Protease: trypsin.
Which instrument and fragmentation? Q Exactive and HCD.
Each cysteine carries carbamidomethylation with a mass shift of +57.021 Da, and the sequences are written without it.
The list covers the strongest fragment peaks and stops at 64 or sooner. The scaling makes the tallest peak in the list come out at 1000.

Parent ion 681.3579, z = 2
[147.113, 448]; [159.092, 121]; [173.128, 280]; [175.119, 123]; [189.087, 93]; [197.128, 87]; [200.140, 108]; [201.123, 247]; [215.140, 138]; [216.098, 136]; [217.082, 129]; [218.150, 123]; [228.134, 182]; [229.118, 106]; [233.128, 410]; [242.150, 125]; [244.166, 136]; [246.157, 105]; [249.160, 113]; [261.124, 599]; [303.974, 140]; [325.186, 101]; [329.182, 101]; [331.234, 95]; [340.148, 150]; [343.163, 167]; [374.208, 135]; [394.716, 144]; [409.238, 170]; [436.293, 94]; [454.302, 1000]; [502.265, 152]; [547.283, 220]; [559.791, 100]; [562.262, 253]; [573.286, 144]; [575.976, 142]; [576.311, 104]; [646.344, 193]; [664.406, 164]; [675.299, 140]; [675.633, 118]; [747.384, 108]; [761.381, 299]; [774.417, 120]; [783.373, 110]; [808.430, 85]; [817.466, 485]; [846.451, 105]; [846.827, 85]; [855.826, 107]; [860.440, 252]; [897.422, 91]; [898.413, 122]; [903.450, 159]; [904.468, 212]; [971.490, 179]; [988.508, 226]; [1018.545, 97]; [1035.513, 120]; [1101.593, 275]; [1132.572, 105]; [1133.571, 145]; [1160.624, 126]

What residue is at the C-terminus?
K, lysine.

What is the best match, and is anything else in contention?
PYIQVDVGGGQTK
Chance of being right: 99%

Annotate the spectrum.
147.113 (y1), 547.283 (y6), 761.381 (y8), 860.440 (y9), 988.508 (y10), 1101.593 (y11), 261.124 (b2), 374.208 (b3), 502.265 (b4), 971.490 (y10-17), 233.128 (a2), 343.163 (int(QVD))

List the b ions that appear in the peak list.
b2, b3 and b4.

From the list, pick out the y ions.
y1, y6, y8, y9, y10 and y11.